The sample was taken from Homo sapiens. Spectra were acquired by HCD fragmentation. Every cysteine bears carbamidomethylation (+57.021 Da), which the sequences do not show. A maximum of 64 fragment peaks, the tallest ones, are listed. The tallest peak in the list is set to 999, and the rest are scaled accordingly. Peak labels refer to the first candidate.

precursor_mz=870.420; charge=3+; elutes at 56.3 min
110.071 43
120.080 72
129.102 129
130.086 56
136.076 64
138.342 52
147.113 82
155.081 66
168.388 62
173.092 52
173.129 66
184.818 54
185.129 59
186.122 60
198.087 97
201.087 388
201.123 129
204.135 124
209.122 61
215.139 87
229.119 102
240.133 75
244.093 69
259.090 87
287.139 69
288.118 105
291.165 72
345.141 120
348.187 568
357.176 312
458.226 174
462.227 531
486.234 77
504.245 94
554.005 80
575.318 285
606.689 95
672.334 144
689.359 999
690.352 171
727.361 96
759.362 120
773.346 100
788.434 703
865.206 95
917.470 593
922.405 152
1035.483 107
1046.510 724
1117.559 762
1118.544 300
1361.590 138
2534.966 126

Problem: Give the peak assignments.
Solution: 147.113 = y1 | 204.135 = y2 | 291.165 = y3 | 348.187 = y4 | 462.227 = y5 | 575.318 = y6 | 689.359 = y7 | 788.434 = y8 | 917.470 = y9 | 1046.510 = y10 | 1117.559 = y11 | 229.119 = b2 | 357.176 = b3 | 504.245 = b4 | 922.405 = b8 | 1035.483 = b9 | 129.102 = y1-H2O | 130.086 = y1-NH3 | 186.122 = y2-H2O | 672.334 = y7-NH3 | 1118.544 = y22-NH3²⁺ | 486.234 = b4-H2O | 773.346 = b7-H2O | 1361.590 = b13-H2O | 201.123 = a2 | 155.081 = internal TA-H2O | 173.092 = internal TA | 185.129 = internal LA | 201.087 = internal AE | 244.093 = internal DQ | 259.090 = internal EE | 288.118 = internal TAD | 345.141 = internal GSAE | 120.080 = immonium F

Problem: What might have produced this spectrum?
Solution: IDQFTADMLGSAELAEEVNLNGSGK (0.99)

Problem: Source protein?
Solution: T-complex protein 1 subunit delta (CCT4, P50991), residues 348 to 372.